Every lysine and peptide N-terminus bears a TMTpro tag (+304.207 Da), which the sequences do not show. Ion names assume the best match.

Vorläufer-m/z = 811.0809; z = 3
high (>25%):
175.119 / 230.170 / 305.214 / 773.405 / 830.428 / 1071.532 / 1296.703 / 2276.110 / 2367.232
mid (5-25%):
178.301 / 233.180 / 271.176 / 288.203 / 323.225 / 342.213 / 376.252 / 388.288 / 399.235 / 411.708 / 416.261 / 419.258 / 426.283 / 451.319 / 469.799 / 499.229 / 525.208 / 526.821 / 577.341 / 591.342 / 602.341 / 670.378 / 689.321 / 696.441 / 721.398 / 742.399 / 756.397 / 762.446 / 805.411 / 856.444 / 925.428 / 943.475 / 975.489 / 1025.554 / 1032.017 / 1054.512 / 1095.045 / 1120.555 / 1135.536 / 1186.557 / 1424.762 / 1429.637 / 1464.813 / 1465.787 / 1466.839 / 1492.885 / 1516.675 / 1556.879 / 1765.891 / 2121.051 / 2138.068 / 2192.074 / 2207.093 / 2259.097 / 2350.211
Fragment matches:
175.119 → y(1)
288.203 → y(2)
416.261 → y(3)
602.341 → y(4)
773.405 → y(6)
1135.536 → y(9)
419.258 → b(1)
426.283 → b(2) 2+
469.799 → b(3) 2+
526.821 → b(4) 2+
591.342 → b(5) 2+
1296.703 → b(6)
1424.762 → b(7)
756.397 → b(8) 2+
271.176 → y(2)-NH3
399.235 → y(3)-NH3
856.444 → y(7)-CH4SO
943.475 → y(8)-CH4SO
1071.532 → y(9)-CH4SO
1186.557 → y(10)-CH4SO
1429.637 → y(12)-CH4SO
1516.675 → y(13)-CH4SO
1765.891 → b(11)-CH4SO
1120.555 → b(14)-NH3 2+
805.411 → prec-NH3 3+
305.214 → cleaved tag
Best candidate: NKSNEDQSM[Oxidation]GNWQIR
Assignment confidence: 0.99
Next best: n/a
Elemental formula: C89[13C]14H165N27[15N]4O34S; Precursor mass error: +0.1 ppm; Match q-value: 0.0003; From protein: Prelamin-A/C (Lmna, P48678); Position in protein: 456-470; Neutral mass: 2430.221 Da

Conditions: The biological source of the sample is Mus musculus. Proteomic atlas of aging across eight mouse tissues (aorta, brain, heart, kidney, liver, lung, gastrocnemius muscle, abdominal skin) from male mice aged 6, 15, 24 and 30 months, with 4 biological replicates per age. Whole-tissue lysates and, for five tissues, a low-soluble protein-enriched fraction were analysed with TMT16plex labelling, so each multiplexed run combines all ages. Recorded for this sample: strain: C57BL/6J; genotype: wild type; mixed in run: ages 6, 15, 24 and 30 months. The proteins underwent trypsin digestion. Acquisition instrument: Orbitrap Fusion Lumos.